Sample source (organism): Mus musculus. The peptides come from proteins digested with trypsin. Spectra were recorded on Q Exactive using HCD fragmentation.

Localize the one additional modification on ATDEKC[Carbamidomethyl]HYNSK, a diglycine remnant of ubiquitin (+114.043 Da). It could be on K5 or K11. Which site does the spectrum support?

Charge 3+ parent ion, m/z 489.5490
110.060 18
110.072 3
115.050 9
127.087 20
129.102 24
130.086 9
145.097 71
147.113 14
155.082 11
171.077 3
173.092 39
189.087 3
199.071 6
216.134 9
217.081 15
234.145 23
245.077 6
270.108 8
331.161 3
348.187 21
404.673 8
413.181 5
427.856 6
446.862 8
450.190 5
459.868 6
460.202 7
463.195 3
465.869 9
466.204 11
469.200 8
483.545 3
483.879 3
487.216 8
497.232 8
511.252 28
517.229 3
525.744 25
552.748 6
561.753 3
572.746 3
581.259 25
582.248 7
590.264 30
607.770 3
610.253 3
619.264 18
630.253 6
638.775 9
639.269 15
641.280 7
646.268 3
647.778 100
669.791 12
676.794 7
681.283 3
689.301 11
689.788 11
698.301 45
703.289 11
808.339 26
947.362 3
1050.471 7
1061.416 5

The position is K5, as in ATDEK[GG]C[Carbamidomethyl]HYNSK. Fits K5, not K11: y2 at 234.145, y4 at 511.252 and y6 at 808.339.

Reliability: 99%
Identified fragments: [(147.11, "y1"), (234.15, "y2"), (348.19, "y3"), (511.25, "y4"), (808.34, "y6"), (404.67, "y6^2"), (1050.47, "y7"), (525.74, "y7^2"), (590.26, "y8^2"), (647.78, "y9^2"), (698.30, "y10^2"), (465.87, "y10^3"), (173.09, "b2"), (129.10, "y1-18"), (130.09, "y1-17"), (216.13, "y2-18"), (331.16, "y3-17"), (517.23, "y7-17^2"), (581.26, "y8-18^2"), (638.78, "y9-18^2"), (639.27, "y9-17^2"), (689.30, "y10-18^2"), (689.79, "y10-17^2"), (155.08, "b2-18"), (270.11, "b3-18"), (145.10, "a2"), (483.55, "prec-18^3"), (189.09, "int. TD-28"), (199.07, "int. TD-18"), (217.08, "int. TD"), (245.08, "int. DE"), (487.22, "int. DEK[GG]"), (110.07, "imm. H"), (466.20, "y10^3 iso1"), (483.88, "prec-18^3 iso1")]